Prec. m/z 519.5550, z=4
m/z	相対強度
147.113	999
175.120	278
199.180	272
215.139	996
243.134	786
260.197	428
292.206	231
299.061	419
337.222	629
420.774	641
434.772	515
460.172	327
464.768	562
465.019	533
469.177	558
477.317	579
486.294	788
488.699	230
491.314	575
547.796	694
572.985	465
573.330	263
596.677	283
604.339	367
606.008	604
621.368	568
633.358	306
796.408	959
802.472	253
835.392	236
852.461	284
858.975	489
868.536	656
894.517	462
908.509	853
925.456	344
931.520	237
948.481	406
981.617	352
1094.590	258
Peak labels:
147.113 → y1 +K
260.197 → y2 +L
337.222 → y6^2+
802.472 → y7 +E
931.520 → y8 +E
1094.590 → y9 +Y
547.796 → y9^2+
604.339 → y10^2+ +I
621.368 → y16^3+
868.536 → b9
434.772 → b9^2+
981.617 → b10 +I
491.314 → b10^2+
858.975 → b16^2+
572.985 → b16^3+
908.509 → b17^2+ +V
606.008 → b17^3+
Candidate: GGVKRISGLIYEETRGVLK (confidence 0.99)
Formula: C92H159N27O27
Intensity explained: 45%
Bond coverage: 9 of 18
Protein's organism: Homo sapiens
Stretches of unproven order: G1-V3, K4-L9, T14-G16

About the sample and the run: Origin (species): Homo sapiens. Sample conditions: material: lung tissue; clinical group: lung adenocarcinoma tumor; method: nanoLC-MS/MS, Q Exactive Plus, data-dependent, label-free. Proteolysis: trypsin. The fragmentation method was HCD.